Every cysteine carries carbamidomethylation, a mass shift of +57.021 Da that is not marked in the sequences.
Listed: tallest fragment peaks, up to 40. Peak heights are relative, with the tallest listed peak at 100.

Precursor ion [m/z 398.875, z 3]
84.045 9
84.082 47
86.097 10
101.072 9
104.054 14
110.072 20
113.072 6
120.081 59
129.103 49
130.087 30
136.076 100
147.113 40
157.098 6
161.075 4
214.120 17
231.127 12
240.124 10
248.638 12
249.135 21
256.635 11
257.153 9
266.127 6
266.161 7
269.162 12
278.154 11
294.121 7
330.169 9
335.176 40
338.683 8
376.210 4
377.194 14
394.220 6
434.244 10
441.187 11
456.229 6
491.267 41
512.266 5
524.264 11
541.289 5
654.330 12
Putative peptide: KHQFYGVGMK [0.99]
Calculated mass: 1193.6015 Da; Backbone bonds with an ion: 8 of 9; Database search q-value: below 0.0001; From protein: Small ribosomal subunit protein uS10m (RSM10, Q4IJK2); Species: Gibberella zeae; Observed mass: 1193.603 Da; Residues the ladder does not order: K1-H2
Annotated peaks:
  136.076 imm. Y
  120.081 imm. F
  129.103 y1-H2O+
  84.082 imm. K-NH3
  491.267 y5+
  335.176 y3+
  147.113 y1+
  130.087 y1-NH3+
  249.135 b2-NH3+
  110.072 imm. H
  214.120 int(GVG)
  377.194 b3-NH3+
  104.054 imm. M
  654.330 y6+
  524.264 b4-NH3+
  278.154 y2+
  434.244 y4+
  84.045 imm. Q-NH3
  101.072 imm. Q
  266.161 b2+
  266.127 int(HQ)
  157.098 int(GV)
  394.220 b3+
  541.289 b4+
  376.210 b3-H2O+

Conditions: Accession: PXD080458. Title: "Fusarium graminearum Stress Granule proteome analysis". The origin of the sample is Fusarium graminearum. Conditions of this sample: extract: stress granule-enriched fraction. The protein sample was treated with trypsin for digestion. Measurements were performed with Q Exactive as the instrument.